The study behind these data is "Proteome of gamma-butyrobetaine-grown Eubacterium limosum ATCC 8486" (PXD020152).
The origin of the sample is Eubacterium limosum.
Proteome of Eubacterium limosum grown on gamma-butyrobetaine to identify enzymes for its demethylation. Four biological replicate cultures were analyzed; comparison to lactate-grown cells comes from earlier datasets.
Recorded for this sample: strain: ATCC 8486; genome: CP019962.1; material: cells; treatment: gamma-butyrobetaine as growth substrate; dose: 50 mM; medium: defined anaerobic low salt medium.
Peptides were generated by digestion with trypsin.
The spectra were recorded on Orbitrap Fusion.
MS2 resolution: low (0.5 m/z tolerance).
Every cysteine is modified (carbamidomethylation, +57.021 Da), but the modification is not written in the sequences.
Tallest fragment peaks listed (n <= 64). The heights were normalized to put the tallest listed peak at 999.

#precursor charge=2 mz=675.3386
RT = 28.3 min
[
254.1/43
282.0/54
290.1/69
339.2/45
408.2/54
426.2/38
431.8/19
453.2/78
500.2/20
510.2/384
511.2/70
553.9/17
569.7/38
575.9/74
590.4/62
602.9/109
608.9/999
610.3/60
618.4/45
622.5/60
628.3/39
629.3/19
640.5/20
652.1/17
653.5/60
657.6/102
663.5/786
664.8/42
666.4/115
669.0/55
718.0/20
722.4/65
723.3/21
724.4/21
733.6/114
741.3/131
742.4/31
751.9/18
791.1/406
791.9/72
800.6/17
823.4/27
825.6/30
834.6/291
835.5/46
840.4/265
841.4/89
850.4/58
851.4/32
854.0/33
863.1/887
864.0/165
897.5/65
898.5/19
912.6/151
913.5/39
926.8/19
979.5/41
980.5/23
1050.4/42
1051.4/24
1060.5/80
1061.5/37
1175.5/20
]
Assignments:
y2: 290.1
y3: 453.2
y4: 510.2
y6: 722.4
y7: 850.4
y8: 979.5
y10^2: 590.4
b5: 500.2
b6: 628.3
b7: 741.3
b8: 840.4
b9: 897.5
b10: 1060.5
b11: 1175.5
b6-H2O: 610.3
b7-NH3: 724.4
b8-NH3: 823.4
precursor-H2O^2: 666.4
y4+i: 511.2
b6+i: 629.3
b7+i: 742.4
b8+i: 841.4
y7+i: 851.4
b9+i: 898.5
y8+i: 980.5
b10+i: 1061.5
Peptide call: GIEAEQIVGYDR
Probability correct: 0.99
Lower-ranked matches: none
Mods: none
Elemental formula: C58H92N16O21
Theoretical neutral mass: 1348.6623 Da
Precursor mass error: +0.3 ppm
Explained intensity: 27%
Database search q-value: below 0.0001
Observed mass: 1348.663 Da
Residues whose order the peaks leave open: G1-I2, E3-A4